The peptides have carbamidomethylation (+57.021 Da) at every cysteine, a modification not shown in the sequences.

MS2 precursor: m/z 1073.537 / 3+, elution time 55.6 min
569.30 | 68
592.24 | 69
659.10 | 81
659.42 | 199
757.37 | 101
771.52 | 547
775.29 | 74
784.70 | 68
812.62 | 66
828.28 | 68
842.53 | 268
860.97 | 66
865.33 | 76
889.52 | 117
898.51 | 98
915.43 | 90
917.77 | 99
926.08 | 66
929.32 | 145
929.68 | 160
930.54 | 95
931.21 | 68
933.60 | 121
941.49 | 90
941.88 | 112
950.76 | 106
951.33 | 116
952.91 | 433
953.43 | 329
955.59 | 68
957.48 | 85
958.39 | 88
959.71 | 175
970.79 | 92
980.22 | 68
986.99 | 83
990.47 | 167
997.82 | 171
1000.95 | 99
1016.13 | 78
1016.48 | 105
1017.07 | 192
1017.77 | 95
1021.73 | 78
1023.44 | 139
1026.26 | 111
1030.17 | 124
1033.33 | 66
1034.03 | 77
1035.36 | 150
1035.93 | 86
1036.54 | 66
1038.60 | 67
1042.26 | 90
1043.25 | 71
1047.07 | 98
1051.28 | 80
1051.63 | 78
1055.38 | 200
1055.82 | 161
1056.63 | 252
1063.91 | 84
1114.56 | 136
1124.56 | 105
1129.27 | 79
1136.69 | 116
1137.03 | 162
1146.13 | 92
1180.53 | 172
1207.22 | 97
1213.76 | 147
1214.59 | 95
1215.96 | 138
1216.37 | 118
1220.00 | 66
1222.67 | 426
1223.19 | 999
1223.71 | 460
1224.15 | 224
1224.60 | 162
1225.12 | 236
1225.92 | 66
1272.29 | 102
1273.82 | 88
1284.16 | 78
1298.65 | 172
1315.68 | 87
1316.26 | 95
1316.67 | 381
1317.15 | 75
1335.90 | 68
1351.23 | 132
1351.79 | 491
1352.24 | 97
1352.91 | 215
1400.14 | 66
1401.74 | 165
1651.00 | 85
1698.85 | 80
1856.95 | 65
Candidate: AMESVASVPSADLTEKGSDLTSLSAPAISNGGR (good, 90%)
Modified residues: none | Neutral mass: 3217.589 Da | Residues whose order the peaks leave open: A1-V5, P9-S10, A11-S24, P26-R33
Assigned peaks: y8 at 771.52; y25++ at 1222.67; y9 at 842.53; b10 at 959.71; y10 or b19-H2O++ at 929.68; y13-NH3 or y25-H2O++ at 1213.76; y28++ at 1351.23; b23-H2O++ at 1136.69; y26++ at 1272.29; b8-H2O at 757.37; b10-H2O at 941.49; y27++ at 1315.68; b8 at 775.29

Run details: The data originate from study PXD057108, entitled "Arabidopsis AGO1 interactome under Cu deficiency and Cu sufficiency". Organism: Arabidopsis thaliana. The digest was prepared with trypsin. The instrument was Orbitrap Fusion, and the fragmentation method was CID. Fragments were measured at unit resolution, so match them within 0.5 m/z.